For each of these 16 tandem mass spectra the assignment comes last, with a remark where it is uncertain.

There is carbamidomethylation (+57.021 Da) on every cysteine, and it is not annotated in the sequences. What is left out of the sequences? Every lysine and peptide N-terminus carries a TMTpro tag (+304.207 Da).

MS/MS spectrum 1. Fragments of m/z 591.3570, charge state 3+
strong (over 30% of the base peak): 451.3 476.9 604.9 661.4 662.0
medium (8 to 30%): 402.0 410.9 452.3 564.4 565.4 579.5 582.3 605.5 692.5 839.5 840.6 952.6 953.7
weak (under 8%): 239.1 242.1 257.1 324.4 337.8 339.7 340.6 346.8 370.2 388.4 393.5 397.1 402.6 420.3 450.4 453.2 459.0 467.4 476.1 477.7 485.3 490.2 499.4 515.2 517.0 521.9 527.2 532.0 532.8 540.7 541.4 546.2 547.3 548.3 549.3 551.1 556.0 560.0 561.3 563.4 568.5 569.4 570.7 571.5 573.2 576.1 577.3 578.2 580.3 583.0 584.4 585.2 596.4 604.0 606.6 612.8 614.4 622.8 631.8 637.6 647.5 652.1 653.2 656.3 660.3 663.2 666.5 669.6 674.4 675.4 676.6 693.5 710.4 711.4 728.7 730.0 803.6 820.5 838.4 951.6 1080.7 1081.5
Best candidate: LEYEIQQLK [very strong]
Peak identities: 402.0 = y(4)-H2O++ | 410.9 = y(4)++ | 420.3 = b(4)++ | 451.3 = y(1) | 452.3 = y(1) isotope | 467.4 = y(5)++ | 476.9 = b(5)++ | 547.3 = b(2) | 548.3 = b(2) isotope | 564.4 = y(2) | 565.4 = y(2) isotope | 604.9 = b(7)++ | 661.4 = b(8)++ | 692.5 = y(3) | 693.5 = y(3) isotope | 710.4 = b(3) | 711.4 = b(3) isotope | 839.5 = b(4) | 840.6 = b(4) isotope | 952.6 = b(5) | 953.7 = b(5) isotope | 1080.7 = b(6) | 1081.5 = b(6) isotope

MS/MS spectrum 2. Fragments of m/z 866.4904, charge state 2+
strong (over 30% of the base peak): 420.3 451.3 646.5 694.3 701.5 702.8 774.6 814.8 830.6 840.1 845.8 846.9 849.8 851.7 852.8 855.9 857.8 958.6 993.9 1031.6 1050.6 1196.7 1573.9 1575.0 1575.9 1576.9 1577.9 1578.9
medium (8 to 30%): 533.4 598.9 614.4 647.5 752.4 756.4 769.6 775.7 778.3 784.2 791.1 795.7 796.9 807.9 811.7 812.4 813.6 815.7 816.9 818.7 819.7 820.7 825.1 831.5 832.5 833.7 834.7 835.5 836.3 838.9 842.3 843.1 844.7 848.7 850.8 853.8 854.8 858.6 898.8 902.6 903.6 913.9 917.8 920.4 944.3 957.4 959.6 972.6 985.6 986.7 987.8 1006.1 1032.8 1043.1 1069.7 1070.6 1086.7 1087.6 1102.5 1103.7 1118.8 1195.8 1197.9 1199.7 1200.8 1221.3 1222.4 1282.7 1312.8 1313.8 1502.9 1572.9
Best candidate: DLIQGAESYK [very strong]
Peak identities: 420.3 = b(1) | 451.3 = y(1) or y(5)++ | 533.4 = b(2) | 614.4 = y(2) | 646.5 = b(3) | 647.5 = b(3) isotope | 701.5 = y(3) | 756.4 = b(4)-H2O | 774.6 = b(4) | 830.6 = y(4) | 857.8 = prec-H2O++ | 902.6 = b(6) | 903.6 = b(6) isotope | 958.6 = y(6) | 959.6 = y(6) isotope | 1031.6 = b(7) | 1086.7 = y(7) | 1087.6 = y(7) isotope | 1118.8 = b(8) | 1199.7 = y(8) | 1312.8 = y(9) | 1313.8 = y(9) isotope

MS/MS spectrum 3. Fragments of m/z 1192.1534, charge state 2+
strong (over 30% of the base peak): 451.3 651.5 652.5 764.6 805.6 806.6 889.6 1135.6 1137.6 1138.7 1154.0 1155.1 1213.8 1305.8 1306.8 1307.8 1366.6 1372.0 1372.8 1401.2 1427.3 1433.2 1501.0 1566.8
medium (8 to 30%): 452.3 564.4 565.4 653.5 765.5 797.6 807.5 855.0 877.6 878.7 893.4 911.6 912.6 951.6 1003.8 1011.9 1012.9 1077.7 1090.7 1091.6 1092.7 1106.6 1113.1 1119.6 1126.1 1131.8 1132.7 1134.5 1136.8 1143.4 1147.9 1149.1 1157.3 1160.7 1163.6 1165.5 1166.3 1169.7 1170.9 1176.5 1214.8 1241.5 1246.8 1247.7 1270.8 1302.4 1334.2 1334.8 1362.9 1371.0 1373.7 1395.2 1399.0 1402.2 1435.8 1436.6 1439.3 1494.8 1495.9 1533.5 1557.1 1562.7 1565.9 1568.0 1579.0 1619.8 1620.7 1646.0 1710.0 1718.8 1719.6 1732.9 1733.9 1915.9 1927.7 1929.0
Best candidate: LTALADLEDWEELEK [weak]
Peak identities: 451.3 = y(1) | 452.3 = y(1) isotope | 805.6 = y(10)++ | 889.6 = b(6) | 951.6 = y(5) | 1119.6 = y(6)-H2O | 1131.8 = b(8) | 1132.7 = b(8) isotope | 1137.6 = y(6) | 1246.8 = b(9) | 1247.7 = b(9) isotope | 1494.8 = y(9) | 1495.9 = y(9) isotope

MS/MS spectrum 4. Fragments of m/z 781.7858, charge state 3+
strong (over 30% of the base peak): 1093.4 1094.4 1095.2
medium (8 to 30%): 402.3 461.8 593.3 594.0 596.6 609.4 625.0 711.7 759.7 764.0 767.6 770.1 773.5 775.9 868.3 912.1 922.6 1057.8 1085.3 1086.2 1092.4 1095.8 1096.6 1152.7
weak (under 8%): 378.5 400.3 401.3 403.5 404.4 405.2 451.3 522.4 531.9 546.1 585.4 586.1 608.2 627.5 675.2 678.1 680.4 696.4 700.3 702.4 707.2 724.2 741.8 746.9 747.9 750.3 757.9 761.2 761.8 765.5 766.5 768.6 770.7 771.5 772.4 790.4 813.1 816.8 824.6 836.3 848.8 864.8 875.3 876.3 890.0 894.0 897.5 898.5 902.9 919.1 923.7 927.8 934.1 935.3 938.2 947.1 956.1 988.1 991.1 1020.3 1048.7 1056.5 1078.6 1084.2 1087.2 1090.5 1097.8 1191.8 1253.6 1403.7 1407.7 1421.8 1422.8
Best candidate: GAGKPATGPTNSSSAK [very strong]
Peak identities: 451.3 = y(1) | 461.8 = b(4)++ | 522.4 = y(2) | 596.6 = b(7)++ | 609.4 = y(3) | 625.0 = b(8)++ | 627.5 = y(10)++ | 696.4 = y(4) | 711.7 = y(12)++ | 765.5 = y(5)-H2O | 775.9 = prec-H2O+++ | 868.3 = b(13)++ | 897.5 = y(6) | 922.6 = b(4) | 923.7 = b(4) isotope | 956.1 = y(14)++ | 1095.8 = y(8) | 1152.7 = y(9) | 1191.8 = b(7) | 1253.6 = y(10) | 1421.8 = y(12) | 1422.8 = y(12) isotope

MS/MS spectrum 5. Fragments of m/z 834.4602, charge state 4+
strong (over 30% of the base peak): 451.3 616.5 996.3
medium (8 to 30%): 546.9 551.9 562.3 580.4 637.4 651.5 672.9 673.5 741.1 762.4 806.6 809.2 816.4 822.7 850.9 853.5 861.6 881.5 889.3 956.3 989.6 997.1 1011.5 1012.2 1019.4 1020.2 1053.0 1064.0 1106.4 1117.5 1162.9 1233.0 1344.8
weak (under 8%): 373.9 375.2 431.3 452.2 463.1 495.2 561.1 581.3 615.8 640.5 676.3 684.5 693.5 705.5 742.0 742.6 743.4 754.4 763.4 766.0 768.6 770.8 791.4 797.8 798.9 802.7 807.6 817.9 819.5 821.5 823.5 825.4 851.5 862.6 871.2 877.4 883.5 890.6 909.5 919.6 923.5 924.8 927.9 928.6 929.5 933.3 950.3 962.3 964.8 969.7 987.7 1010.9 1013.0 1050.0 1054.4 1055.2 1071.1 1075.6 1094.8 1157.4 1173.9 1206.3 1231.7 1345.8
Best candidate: QDDVVQLELPVTEAQQLLSACLEK [very strong]
Peak identities: 451.3 = y(1) | 452.2 = y(1) isotope | 551.9 = b(7)++ | 580.4 = y(2) | 581.3 = y(2) isotope | 616.5 = b(8)++ | 693.5 = y(3) | 762.4 = b(4) | 763.4 = b(4) isotope | 821.5 = b(12)++ | 853.5 = y(4) | 861.6 = b(5) | 862.6 = b(5) isotope | 989.6 = b(6) | 996.3 = y(15)++ | 1011.5 = y(6) | 1053.0 = y(16)++ | 1106.4 = b(17)++ | 1117.5 = y(17)++ | 1162.9 = b(18)++ | 1231.7 = b(8) | 1344.8 = b(9) | 1345.8 = b(9) isotope

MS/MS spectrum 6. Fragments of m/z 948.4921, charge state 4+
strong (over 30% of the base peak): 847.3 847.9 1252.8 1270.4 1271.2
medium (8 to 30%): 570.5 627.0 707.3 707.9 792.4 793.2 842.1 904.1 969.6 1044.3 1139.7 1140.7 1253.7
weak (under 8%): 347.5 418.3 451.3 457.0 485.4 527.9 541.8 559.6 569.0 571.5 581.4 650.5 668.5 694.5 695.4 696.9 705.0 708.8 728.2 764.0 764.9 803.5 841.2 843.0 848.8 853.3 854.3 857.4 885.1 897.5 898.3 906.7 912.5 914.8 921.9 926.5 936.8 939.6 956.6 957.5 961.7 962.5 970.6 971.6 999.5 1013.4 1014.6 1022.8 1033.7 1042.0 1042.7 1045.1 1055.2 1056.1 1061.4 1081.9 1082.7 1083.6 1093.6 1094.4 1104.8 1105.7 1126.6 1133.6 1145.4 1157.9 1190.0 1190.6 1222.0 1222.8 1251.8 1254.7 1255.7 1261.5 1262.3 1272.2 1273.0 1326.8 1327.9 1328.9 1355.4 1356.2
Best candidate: IYLCDIGIPQQVFQEVGINYHSPFGCK [very strong]
Peak identities: 569.0 = y(7)++ | 570.5 = b(7)++ | 581.4 = b(2) | 627.0 = b(8)++ | 668.5 = y(3) | 694.5 = b(3) | 695.4 = b(3) isotope | 707.3 = y(9)++ | 764.0 = y(10)++ | 792.4 = y(11)++ | 842.1 = y(12)++ | 847.3 = y(19)+++ | 904.1 = y(21)+++ | 906.7 = y(13)++ | 969.6 = b(5) | 1044.3 = y(15)++ | 1055.2 = b(15)++ | 1082.7 = b(6) | 1083.6 = b(6) isotope | 1093.6 = y(16)++ | 1104.8 = b(16)++ | 1139.7 = b(7) | 1140.7 = b(7) isotope | 1157.9 = y(17)++ | 1252.8 = b(8) | 1253.7 = b(8) isotope | 1270.4 = y(19)++ | 1355.4 = y(21)++

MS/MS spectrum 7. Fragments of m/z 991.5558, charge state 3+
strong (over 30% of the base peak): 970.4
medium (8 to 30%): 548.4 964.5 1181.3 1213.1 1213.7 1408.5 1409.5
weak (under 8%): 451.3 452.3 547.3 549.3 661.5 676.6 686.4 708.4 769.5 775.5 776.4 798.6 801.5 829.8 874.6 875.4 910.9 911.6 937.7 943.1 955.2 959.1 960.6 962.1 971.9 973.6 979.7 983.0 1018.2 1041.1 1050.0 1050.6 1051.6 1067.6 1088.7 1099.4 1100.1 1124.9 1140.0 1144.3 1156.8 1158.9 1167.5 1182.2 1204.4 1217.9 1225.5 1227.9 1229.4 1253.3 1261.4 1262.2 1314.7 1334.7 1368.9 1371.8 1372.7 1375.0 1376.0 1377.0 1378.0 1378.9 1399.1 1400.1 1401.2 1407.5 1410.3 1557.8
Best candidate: FSM[Oxidation]PSLKGEGPEVDVNLPK [very strong]
Peak identities: 452.3 = b(1) | 548.4 = y(2) | 549.3 = y(2) isotope | 661.5 = y(3) | 708.4 = b(7)++ | 775.5 = y(4) | 776.4 = y(4) isotope | 801.5 = b(9)++ | 874.6 = y(5) | 875.4 = y(5) isotope | 943.1 = b(12)++ | 1041.1 = b(14)-H2O++ | 1144.3 = y(16)++ | 1156.8 = b(16)++ | 1213.1 = b(17)++ | 1261.4 = y(18)++ | 1371.8 = y(10) | 1372.7 = y(10) isotope | 1557.8 = y(12)

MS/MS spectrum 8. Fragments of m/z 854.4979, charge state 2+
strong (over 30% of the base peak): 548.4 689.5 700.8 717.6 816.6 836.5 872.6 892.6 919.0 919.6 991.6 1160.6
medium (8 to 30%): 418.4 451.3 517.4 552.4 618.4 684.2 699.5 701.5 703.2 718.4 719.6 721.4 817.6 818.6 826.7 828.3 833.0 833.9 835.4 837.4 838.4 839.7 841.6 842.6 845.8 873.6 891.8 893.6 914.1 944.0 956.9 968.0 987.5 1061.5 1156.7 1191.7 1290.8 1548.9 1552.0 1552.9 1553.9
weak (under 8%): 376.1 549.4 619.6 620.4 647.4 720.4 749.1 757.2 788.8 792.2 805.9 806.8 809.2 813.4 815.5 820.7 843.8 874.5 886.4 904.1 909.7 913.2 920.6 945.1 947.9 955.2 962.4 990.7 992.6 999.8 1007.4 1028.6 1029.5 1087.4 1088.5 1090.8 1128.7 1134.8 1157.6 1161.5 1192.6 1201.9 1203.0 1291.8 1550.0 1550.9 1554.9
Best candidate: AMLTDPGAVPK [very strong]
Peak identities: 376.1 = b(1) | 451.3 = y(1) | 548.4 = y(2) | 549.4 = y(2) isotope | 647.4 = y(3) | 721.4 = b(4) | 836.5 = b(5) | 837.4 = b(5) isotope | 845.8 = prec-H2O++ | 872.6 = y(6) | 873.6 = y(6) isotope | 987.5 = y(7) | 990.7 = b(7) | 1061.5 = b(8) | 1160.6 = b(9) | 1161.5 = b(9) isotope | 1201.9 = y(9)

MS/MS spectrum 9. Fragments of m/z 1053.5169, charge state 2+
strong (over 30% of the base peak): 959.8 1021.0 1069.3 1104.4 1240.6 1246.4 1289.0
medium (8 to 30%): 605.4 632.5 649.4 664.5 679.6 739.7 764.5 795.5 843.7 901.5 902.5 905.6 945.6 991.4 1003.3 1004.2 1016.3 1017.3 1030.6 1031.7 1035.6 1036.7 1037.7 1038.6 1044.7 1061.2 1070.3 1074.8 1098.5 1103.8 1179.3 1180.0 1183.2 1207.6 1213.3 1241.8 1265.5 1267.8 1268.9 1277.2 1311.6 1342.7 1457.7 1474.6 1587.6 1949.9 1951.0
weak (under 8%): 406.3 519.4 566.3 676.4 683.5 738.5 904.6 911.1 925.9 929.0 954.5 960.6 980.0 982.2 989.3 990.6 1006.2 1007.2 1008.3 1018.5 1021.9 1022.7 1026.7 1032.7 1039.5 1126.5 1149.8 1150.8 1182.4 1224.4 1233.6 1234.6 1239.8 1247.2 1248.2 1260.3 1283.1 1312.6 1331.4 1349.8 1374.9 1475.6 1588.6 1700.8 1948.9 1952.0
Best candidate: TILYSCGQDDMEITR [strong]
Peak identities: 406.3 = b(1) | 519.4 = b(2) | 632.5 = b(3) | 649.4 = y(5) | 764.5 = y(6) | 795.5 = b(4) | 1044.7 = prec-H2O++ | 1311.6 = y(11) | 1312.6 = y(11) isotope | 1342.7 = b(9) | 1457.7 = b(10) | 1474.6 = y(12) | 1475.6 = y(12) isotope | 1587.6 = y(13) | 1588.6 = y(13) isotope

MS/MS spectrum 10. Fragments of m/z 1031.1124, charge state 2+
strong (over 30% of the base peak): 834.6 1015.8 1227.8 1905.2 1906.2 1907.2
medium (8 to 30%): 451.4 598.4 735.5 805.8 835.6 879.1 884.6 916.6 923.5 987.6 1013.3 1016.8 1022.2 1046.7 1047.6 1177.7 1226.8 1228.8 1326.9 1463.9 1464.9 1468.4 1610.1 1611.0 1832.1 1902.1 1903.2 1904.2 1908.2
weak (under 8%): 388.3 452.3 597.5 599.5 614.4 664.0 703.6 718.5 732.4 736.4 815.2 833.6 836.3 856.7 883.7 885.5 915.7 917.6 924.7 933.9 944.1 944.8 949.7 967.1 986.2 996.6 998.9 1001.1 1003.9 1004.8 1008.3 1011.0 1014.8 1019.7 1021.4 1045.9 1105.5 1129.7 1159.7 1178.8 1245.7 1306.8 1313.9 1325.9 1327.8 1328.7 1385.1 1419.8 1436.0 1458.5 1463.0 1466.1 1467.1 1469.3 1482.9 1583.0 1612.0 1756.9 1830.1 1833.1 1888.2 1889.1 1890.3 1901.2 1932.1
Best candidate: FKMPDVHFK [very strong]
Peak identities: 451.4 = y(1) | 598.4 = y(2) | 599.5 = y(2) isotope | 718.5 = y(3)-NH3 | 735.5 = y(3) | 736.4 = y(3) isotope | 805.8 = y(8)++ | 834.6 = y(4) | 835.6 = y(4) isotope | 856.7 = a(2) | 884.6 = b(2) | 885.5 = b(2) isotope | 949.7 = y(5) | 987.6 = a(3) | 1015.8 = b(3) | 1016.8 = b(3) isotope | 1022.2 = prec-H2O++ | 1046.7 = y(6) | 1047.6 = y(6) isotope | 1159.7 = y(7)-H2O | 1177.7 = y(7) | 1178.8 = y(7) isotope | 1227.8 = b(5) | 1228.8 = b(5) isotope | 1326.9 = b(6) | 1327.8 = b(6) isotope | 1436.0 = a(7) | 1463.9 = b(7) | 1464.9 = b(7) isotope | 1583.0 = a(8) | 1610.1 = y(8) | 1611.0 = b(8) | 1612.0 = b(8) isotope

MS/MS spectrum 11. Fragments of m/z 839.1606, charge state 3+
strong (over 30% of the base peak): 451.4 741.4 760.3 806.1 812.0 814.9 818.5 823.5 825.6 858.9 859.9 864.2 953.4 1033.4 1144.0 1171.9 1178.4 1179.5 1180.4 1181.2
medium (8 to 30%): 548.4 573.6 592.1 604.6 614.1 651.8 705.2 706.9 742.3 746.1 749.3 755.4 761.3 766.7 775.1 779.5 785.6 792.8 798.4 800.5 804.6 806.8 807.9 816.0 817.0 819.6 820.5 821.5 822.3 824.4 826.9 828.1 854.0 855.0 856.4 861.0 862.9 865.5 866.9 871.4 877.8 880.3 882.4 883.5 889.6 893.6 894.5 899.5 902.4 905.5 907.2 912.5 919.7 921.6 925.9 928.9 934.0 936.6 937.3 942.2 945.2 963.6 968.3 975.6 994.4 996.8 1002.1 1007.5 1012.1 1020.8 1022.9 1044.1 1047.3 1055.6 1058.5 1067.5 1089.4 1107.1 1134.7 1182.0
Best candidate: AVEWDTTGQNLIKK [strong]
Peak identities: 451.4 = y(1) | 705.2 = y(7)++ | 760.3 = b(11)++ | 806.1 = y(9)++ | 883.5 = y(2) | 905.5 = b(5) | 996.8 = y(3) | 1033.4 = b(13)++

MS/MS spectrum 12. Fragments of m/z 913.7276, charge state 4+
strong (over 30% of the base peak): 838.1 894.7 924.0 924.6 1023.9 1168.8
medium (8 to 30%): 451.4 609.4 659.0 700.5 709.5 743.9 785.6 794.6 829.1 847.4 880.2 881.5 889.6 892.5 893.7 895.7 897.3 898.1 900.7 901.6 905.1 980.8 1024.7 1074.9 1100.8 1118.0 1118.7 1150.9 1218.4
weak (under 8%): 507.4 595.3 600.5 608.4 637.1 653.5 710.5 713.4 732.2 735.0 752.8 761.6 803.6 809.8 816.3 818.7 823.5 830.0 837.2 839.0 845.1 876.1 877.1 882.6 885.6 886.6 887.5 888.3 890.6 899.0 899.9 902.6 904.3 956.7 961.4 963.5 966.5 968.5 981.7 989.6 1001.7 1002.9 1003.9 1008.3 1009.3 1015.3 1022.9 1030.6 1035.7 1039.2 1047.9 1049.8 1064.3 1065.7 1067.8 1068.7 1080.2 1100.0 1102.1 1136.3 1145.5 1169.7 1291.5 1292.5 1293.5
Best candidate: HLCTNTWVTSTSIPIDTDEERPVMLK [very strong]
Peak identities: 451.4 = y(1) | 609.4 = b(7)++ | 659.0 = b(8)++ | 709.5 = b(9)++ | 794.6 = y(4) | 816.3 = b(4) | 847.4 = b(12)++ | 894.7 = b(13)-H2O++ | 924.0 = y(13)++ | 980.8 = y(14)++ | 1023.9 = y(15)++ | 1074.9 = y(16)++ | 1118.0 = y(17)++ | 1168.8 = y(18)++ | 1218.4 = y(19)++

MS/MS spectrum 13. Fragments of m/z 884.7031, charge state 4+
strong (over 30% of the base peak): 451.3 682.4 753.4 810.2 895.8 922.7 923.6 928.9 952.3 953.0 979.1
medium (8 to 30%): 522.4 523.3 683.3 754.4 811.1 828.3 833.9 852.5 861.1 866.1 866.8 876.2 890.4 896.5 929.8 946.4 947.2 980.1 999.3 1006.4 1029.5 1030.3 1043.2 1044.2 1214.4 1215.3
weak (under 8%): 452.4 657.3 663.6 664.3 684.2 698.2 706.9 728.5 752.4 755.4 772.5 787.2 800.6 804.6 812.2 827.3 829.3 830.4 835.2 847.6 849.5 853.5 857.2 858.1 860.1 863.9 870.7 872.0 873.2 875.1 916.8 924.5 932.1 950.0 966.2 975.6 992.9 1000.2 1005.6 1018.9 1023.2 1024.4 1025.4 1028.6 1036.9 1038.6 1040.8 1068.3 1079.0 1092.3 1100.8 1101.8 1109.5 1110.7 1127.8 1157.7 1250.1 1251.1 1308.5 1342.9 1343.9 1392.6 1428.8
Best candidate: TPGAVNACHLSCSALLQDNIADAVACAK [very strong]
Peak identities: 451.3 = y(1) | 452.4 = y(1) isotope | 522.4 = y(2) | 523.3 = y(2) isotope | 682.4 = y(3) | 683.3 = y(3) isotope | 753.4 = y(4) | 754.4 = y(4) isotope | 852.5 = y(5) | 853.5 = y(5) isotope | 866.1 = b(14)++ | 922.7 = b(15)++ | 979.1 = b(16)++ | 1038.6 = y(7) | 1043.2 = b(17)++ | 1044.2 = y(27)+++ | 1109.5 = y(8) | 1110.7 = y(8) isotope | 1214.4 = b(20)++

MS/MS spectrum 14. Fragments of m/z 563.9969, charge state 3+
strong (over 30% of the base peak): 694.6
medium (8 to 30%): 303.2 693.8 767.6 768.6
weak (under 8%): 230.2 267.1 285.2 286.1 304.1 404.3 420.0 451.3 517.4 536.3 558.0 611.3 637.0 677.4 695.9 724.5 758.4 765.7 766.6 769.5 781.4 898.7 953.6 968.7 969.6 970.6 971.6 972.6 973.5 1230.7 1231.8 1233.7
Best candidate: KTSSFLDQR [very strong]
Peak identities: 286.1 = y(2)-NH3 | 303.2 = y(2) | 694.6 = b(7)++ | 758.4 = b(8)++

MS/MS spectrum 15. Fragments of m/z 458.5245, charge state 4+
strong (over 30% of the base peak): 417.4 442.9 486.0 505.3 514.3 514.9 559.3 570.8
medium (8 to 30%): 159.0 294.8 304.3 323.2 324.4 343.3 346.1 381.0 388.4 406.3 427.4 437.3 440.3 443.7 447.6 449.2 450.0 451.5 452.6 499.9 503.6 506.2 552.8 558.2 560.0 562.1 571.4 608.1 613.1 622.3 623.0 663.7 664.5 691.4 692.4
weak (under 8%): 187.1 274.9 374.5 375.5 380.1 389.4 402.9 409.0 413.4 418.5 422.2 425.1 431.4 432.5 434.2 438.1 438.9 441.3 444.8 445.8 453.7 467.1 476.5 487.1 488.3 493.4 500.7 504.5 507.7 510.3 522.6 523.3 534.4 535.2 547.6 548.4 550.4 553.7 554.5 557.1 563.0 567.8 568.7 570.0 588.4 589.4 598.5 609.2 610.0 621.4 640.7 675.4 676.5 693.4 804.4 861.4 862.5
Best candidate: TVWLGHPEKR [very strong]
Peak identities: 159.0 = imm(W) | 304.3 = y(2)++ | 406.3 = b(1) | 417.4 = y(4)++ | 442.9 = y(8)+++ | 486.0 = y(5)++ | 499.9 = b(6)++ | 505.3 = b(2) | 506.2 = b(2) isotope | 514.3 = y(6)++ | 570.8 = y(7)++ | 613.1 = b(8)++ | 691.4 = b(3) | 692.4 = b(3) isotope

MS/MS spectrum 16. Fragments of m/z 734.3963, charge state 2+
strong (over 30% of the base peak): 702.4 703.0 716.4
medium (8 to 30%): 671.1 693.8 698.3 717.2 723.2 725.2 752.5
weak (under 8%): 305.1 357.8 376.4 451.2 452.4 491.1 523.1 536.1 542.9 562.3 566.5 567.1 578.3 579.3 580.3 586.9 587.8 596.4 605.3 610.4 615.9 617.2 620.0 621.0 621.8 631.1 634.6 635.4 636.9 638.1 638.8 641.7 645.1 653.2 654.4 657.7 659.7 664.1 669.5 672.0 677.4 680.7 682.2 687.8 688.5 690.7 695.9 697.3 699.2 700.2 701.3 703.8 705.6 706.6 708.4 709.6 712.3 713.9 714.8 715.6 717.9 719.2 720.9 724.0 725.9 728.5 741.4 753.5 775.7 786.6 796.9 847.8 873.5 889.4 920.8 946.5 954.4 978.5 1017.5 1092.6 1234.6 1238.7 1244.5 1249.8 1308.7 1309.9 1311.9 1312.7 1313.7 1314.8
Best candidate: AM[Oxidation]GGDHQK [very strong]
Peak identities: 451.2 = y(1) | 452.4 = y(1) isotope | 523.1 = b(2) | 579.3 = y(2) | 698.3 = y(3)-H2O | 699.2 = y(3)-H2O isotope | 716.4 = y(3) | 717.2 = y(3) isotope | 725.2 = prec-H2O++ | 752.5 = b(5) | 753.5 = b(5) isotope | 889.4 = b(6) | 1017.5 = b(7) | 1092.6 = y(7)

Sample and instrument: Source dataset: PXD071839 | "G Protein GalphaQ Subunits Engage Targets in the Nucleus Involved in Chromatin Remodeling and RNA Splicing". Source species: Homo sapiens. Protease: trypsin. Fragmentation: CID; instrument: Orbitrap Fusion. Expect fragment mass errors of up to 0.5 m/z.